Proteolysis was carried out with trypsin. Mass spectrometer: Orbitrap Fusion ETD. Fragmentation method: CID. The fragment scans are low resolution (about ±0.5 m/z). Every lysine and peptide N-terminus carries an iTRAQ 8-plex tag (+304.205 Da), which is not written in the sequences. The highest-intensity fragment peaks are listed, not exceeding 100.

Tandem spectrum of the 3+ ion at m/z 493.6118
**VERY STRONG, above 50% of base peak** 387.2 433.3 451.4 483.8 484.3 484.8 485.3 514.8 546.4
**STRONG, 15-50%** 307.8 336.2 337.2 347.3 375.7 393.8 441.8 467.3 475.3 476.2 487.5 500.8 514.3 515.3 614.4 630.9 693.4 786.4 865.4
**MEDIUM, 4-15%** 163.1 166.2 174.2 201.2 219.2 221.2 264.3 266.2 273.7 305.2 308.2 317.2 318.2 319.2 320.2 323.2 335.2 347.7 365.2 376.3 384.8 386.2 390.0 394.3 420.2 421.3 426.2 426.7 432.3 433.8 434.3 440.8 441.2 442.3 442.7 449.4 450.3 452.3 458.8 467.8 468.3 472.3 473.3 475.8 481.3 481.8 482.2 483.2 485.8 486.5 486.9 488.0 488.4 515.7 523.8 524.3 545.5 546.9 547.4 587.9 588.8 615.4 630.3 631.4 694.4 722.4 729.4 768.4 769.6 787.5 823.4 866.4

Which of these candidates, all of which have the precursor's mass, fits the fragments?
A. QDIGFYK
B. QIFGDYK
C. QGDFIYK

The answer is B.

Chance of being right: 0.90
Interpreted peaks: 365.2 (y3^2+); 375.7 (b4^2+); 393.8 (y4^2+); 433.3 (b1 or b5^2+); 451.4 (y1); 452.3 (y1 iso1); 467.3 (y5^2+); 514.8 (b6^2+); 523.8 (y6^2+); 546.4 (b2); 614.4 (y2); 615.4 (y2 iso1); 693.4 (b3); 694.4 (b3 iso1); 729.4 (y3); 786.4 (y4); 787.5 (y4 iso1); 865.4 (b5); 866.4 (b5 iso1)